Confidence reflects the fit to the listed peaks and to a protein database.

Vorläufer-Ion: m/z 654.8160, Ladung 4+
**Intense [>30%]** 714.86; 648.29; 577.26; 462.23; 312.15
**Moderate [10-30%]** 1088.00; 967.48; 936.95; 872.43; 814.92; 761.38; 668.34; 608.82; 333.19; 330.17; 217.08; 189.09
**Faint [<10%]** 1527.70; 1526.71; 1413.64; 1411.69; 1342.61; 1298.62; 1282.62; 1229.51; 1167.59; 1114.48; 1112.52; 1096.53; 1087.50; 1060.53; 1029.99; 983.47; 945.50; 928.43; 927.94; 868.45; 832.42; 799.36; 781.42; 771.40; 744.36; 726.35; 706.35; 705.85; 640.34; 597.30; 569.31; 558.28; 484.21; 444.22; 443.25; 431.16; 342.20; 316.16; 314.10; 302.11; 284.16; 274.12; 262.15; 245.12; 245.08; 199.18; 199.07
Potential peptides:
- DTILDWEDSLPDRDLALADEASR, 0.99
PTMs: none
Formula: C111H174N30O43
Mass error: -0.1 ppm
Share of listed intensity explained: 85%
Bond coverage: 19 of 22
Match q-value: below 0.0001
Source protein: NAD-dependent protein deacylase sirtuin-6 (SIRT6, Q8N6T7)
Order not fixed by the main ion series: D1-T2, P11-D12, S22-R23
Matched peaks:
189.09	a2
199.07	b2-H2O
217.08	b2
245.08	internal-ED
245.12	y2-NH3
262.15	y2
274.12	internal-DW-CO
302.11	internal-DW
312.15	b3-H2O
316.16	y3-NH3
330.17	b3
333.19	y3
342.20	internal-ILD
431.16	internal-DWE
443.25	b4
444.22	y4-H2O
462.23	y4
484.21	internal-PDRD
558.28	b5
577.26	y5
597.30	internal-PDRDL
608.82	y11++
648.29	y6
668.34	internal-PDRDLA
705.85	y13-H2O++
706.35	y13-NH3++
714.86	y13++
726.35	b6-H2O
744.36	b6
761.38	y7
771.40	y14++
814.92	y15++
832.42	y8
872.43	y16++
927.94	y17-H2O++
936.95	y17++
945.50	y9
1029.99	y18++
1060.53	y10
1087.50	y19++
1088.00	y19++ isotope
1411.69	y13-NH3

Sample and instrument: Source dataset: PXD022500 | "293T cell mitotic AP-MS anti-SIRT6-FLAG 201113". Sample: Homo sapiens. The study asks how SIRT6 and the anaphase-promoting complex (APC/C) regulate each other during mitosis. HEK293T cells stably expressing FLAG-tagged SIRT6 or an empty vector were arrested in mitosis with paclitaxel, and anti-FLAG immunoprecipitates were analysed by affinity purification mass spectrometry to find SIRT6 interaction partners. Proteolysis was carried out with trypsin. Run on Q Exactive HF, fragmented with HCD.